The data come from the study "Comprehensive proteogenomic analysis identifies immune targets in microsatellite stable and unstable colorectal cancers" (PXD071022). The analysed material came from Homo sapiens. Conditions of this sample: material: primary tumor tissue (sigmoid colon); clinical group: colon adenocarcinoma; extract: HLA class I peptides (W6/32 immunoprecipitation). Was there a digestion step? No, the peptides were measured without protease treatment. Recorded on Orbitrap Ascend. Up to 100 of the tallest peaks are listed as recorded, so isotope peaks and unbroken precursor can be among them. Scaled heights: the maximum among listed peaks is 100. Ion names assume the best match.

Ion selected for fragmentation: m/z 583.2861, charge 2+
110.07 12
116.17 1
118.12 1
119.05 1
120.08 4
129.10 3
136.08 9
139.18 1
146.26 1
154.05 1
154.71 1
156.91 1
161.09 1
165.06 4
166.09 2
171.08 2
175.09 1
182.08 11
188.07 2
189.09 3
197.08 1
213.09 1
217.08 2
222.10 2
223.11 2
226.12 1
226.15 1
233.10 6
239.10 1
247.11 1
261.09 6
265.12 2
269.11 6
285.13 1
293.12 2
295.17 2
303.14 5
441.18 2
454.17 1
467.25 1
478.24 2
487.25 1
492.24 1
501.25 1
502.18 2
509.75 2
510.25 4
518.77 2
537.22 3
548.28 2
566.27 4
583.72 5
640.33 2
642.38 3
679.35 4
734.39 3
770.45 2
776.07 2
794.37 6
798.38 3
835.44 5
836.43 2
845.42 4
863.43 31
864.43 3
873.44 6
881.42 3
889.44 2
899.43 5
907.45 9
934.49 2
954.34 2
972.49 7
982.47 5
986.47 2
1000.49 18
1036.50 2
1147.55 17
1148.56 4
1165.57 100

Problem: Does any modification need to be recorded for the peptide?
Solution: Modifications to report: none.

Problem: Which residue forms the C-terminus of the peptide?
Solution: F (phenylalanine).

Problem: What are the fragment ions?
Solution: 166.09 y1 +F, 303.14 y2 +H, 1036.50 y8, 518.77 y8²⁺, 293.12 b2 +EY, 548.28 b4 +VR, 734.39 b6 +VS, 863.43 b7 +E, 1000.49 b8 +H, 285.13 y2-H2O, 509.75 y8-H2O²⁺, 510.25 y8-NH3²⁺, 845.42 b7-H2O, 982.47 b8-H2O, 492.24 b8-NH3²⁺, 265.12 a2, 972.49 a8, 1165.57 prec, 110.07 immonium H, 120.08 immonium F, 136.08 immonium Y, 864.43 b7+i

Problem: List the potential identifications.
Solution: EYVRVSEHF
Probability correct: 99%
Also possible: nothing close

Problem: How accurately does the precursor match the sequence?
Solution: The calculated m/z is 583.2855, so the error is +1.1 ppm.

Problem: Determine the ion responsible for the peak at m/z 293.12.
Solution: m/z 293.12 is labelled b2, which refers to the first 2 residues (EY), charge 1+.

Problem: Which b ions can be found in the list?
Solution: b2, b4, b6, b7 and b8.